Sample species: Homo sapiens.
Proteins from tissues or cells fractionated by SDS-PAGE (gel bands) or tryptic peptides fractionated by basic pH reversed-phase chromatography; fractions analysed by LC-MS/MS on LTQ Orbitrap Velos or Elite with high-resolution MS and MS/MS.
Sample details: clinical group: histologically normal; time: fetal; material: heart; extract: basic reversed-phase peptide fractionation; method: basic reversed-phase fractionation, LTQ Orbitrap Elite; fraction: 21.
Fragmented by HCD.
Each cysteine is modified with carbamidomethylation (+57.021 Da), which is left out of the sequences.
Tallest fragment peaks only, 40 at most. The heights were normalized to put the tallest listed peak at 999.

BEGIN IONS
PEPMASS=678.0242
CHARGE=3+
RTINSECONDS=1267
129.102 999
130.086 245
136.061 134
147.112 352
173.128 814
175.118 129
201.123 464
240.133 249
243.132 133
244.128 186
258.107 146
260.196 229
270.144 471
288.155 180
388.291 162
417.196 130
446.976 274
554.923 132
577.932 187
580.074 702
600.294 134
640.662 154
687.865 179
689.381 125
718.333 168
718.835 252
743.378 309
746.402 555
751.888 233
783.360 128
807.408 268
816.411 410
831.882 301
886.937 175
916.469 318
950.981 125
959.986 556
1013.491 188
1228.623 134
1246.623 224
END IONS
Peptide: ISSIEQKEENKGGEDKLK
Est. probability: 0.99
Lower-ranked matches: none
PTMs: none; Chemical formula: C85H146N24O33; Error: +1.2 ppm; Explained intensity: 72%; Bond coverage: 12 of 17; Measured neutral mass: 2031.051 Da; Residues whose order the peaks leave open: E8-K11, G13-D15
Peak labels: {"129.102": "y1-H2O+", "130.086": "y1-NH3+", "147.112": "y1+", "173.128": "a2+", "201.123": "b2+", "243.132": "int(IE)", "244.128": "int(DK)", "258.107": "int(EQ)", "260.196": "y2+", "270.144": "b3-H2O+", "288.155": "b3+", "388.291": "y3+", "417.196": "int(SSIE)", "687.865": "y12++", "689.381": "y6+", "743.378": "y13-NH3++", "746.402": "y7+", "751.888": "y13++", "807.408": "y14-H2O++", "816.411": "y14++", "886.937": "b16++", "916.469": "y16++", "950.981": "y17-H2O++", "959.986": "y17++", "1228.623": "y11-H2O+", "1246.623": "y11+"}